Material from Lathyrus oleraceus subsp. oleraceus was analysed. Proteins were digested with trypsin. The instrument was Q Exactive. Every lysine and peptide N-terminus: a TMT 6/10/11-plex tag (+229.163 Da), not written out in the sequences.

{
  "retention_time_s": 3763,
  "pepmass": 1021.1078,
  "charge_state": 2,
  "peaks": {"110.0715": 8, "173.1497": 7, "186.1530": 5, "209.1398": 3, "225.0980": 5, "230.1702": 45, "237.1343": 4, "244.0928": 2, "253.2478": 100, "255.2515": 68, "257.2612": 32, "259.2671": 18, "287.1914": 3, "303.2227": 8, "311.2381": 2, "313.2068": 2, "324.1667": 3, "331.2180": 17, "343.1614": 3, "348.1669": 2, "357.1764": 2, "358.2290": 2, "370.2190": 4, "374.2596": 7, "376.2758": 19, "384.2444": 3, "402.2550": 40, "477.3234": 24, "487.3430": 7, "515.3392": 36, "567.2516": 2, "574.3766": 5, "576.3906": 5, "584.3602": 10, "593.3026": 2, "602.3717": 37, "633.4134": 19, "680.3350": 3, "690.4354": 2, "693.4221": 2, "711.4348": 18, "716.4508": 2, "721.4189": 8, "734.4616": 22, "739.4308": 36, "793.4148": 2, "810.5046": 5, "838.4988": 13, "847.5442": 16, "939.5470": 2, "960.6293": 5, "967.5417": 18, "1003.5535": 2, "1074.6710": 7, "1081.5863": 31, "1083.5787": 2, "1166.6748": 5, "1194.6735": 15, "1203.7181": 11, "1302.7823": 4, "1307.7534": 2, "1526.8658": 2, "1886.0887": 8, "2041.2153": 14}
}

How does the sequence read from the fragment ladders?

The precursor, m/z 1021.1078 with charge state 2+, has neutral mass 2040.201 Da.

In the y series, reading runs from the C-terminus and begins at water plus a proton (19.018):
y1 376.2758: +357.2580 = K(+229.16)
y2 477.3234: +101.0476 = T
y3 576.3906: +99.0672 = V
y4 633.4134: +57.0228 = G
y5 734.4616: +101.0482 = T
y6 847.5442: +113.0826 = L/I
y7 960.6293: +113.0851 = L/I
y8 1074.6710: +114.0417 = N
y9 1203.7181: +129.0471 = E
y10 1302.7823: +99.0642 = V
y12 1526.8658: +224.0835 = perhaps H + S (order unknown)
From the last y ion to the intact peptide (MH+): 514.34 = an open gap

b-ion series, N-terminus onward, starting at 1.007 (a proton):
b1 331.2180: +330.2107 = T with the terminal +229.16
b2 402.2550: +71.0370 = A
b3 515.3392: +113.0842 = L/I
b4 602.3717: +87.0325 = S
b5 739.4308: +137.0591 = H
b6 838.4988: +99.0680 = V
b7 967.5417: +129.0429 = E
b8 1081.5863: +114.0446 = N
b9 1194.6735: +113.0872 = L/I
b10 1307.7534: +113.0799 = L/I

With a calculated mass of 2040.198 Da, TALSHVENLITGVTK is the matched peptide. Caveat: nothing in these steps tells L from I.

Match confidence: 0.99
What each peak is: 230.1702 (whole tag); 402.2550 (b2); 602.3717 (b4); 515.3392 (b3); 739.4308 (b5); 1081.5863 (b8); 477.3234 (y2); 734.4616 (y5); 376.2758 (y1); 633.4134 (y4); 711.4348 (a5); 967.5417 (b7); 331.2180 (b1); 847.5442 (y6); 1194.6735 (b9); 2041.2153 (prec); 838.4988 (b6); 1203.7181 (y9); 584.3602 (b4-18); 110.0715 (imm. H); 303.2227 (a1); 721.4189 (b5-18); 374.2596 (a2); 487.3430 (a3); 1074.6710 (y8); 225.0980 (int SH); 1166.6748 (a9); 576.3906 (y3); 574.3766 (a4); 960.6293 (y7); 810.5046 (a6); 237.1343 (int HV); 1302.7823 (y10); 324.1667 (int SHV); 209.1398 (int HV-28); 343.1614 (int VEN); 384.2444 (b2-18); 1526.8658 (y12); 244.0928 (int EN); 716.4508 (y5-18); 357.1764 (int ENL); 1307.7534 (b10); 939.5470 (a7)